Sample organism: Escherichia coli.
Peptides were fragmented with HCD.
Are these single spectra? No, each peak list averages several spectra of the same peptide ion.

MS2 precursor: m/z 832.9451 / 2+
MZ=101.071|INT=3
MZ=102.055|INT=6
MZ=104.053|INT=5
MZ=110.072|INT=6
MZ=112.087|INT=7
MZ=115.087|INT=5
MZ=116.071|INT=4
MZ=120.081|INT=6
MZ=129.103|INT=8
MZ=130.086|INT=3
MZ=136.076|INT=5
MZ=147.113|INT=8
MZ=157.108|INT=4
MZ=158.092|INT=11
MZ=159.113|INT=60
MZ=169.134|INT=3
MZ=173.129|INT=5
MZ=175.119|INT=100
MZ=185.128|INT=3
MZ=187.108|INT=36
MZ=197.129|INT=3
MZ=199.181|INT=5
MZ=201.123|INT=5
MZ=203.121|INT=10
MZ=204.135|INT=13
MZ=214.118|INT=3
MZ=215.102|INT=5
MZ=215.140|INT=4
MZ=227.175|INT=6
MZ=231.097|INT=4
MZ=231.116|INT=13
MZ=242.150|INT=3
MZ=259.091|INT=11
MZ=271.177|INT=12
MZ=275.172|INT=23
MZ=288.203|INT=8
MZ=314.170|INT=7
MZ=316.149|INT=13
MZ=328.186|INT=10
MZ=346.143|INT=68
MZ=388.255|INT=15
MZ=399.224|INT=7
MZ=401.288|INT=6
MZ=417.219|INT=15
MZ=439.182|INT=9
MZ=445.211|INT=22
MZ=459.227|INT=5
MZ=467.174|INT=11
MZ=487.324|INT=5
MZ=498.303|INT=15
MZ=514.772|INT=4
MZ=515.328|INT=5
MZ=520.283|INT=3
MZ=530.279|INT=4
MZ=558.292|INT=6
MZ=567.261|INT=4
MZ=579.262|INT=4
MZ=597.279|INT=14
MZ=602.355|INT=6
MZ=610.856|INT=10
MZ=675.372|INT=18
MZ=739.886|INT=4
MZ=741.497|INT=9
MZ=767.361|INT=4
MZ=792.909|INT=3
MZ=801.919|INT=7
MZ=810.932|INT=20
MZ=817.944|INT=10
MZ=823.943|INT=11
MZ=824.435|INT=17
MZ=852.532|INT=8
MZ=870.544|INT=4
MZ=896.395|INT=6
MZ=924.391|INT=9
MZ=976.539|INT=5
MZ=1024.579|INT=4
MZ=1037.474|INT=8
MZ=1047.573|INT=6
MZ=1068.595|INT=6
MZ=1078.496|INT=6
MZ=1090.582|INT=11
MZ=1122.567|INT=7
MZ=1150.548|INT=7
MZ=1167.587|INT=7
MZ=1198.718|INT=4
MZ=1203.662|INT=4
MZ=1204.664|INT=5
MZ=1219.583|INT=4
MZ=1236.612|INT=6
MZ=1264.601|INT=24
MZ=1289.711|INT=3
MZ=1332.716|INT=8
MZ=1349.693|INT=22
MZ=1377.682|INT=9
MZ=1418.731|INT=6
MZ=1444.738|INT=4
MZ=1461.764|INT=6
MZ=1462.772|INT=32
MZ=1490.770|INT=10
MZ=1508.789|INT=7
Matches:
- SVEELNTELLNLLR and a sodium ion in place of a proton (+21.982 Da), position not fixed by the fragments: 99%
Protein match: Large ribosomal subunit protein uL29 (rpmC, P0A7M6); Residues: 10-23; Species: Escherichia coli
Interpreted peaks:
102.055  immonium E
112.087  immonium R-NH3
157.108  y1-H2O
158.092  y1-NH3
159.113  a2
175.119  y1
187.108  b2
199.181  internal LL-CO
227.175  internal LL
231.097  internal EE-CO
259.091  internal EE
271.177  y2-NH3
288.203  y2
316.149  b3
401.288  y3
498.303  y4-NH3
515.328  y4
610.856  y10++
675.372  y11++
739.886  y12++
741.497  y6
823.943  p-H2O++
824.435  p-NH3++
896.395  a8
924.391  b8
976.539  y8-NH3
1037.474  b9
1090.582  y9-NH3
1122.567  a10
1150.548  b10
1203.662  y10-NH3
1204.664  y10-NH3 isotope
1236.612  a11
1264.601  b11
1332.716  y11-NH3
1349.693  a12
1377.682  b12
1461.764  y12-NH3
1462.772  a13
1490.770  b13